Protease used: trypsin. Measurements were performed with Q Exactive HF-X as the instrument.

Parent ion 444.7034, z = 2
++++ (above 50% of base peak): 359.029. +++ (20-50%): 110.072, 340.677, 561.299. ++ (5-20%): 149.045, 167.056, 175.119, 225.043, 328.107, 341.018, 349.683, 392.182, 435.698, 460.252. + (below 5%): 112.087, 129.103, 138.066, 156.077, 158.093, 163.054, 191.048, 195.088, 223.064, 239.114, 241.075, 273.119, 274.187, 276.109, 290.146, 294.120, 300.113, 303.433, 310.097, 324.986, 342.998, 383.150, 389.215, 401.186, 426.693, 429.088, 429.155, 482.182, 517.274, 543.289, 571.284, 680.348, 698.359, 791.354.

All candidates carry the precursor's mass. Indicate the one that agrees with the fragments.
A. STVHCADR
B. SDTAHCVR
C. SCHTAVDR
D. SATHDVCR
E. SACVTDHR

Choose C, SCHTAVDR. Compare the matched b and y ions: 3 for A, 3 for B, 11 for C, 2 for D and 2 for E.

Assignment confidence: 0.99
Peaks accounted for:
- Imm-H, 110.072
- Imm-R-NH3, 112.087
- y1-NH3, 158.093
- a2, 163.054
- y1, 175.119
- b2, 191.048
- internal HT, 239.114
- internal CH, 241.075
- y2-NH3, 273.119
- y2, 290.146
- a3, 300.113
- b3-H2O, 310.097
- b3, 328.107
- y6-H2O++, 340.677
- y6++, 349.683
- y3, 389.215
- y7-H2O++, 392.182
- y7++, 401.186
- b4, 429.155
- precursor-H2O++, 435.698
- y4, 460.252
- b5-H2O, 482.182
- y5-H2O, 543.289
- y5, 561.299
- y6-H2O, 680.348
- y6, 698.359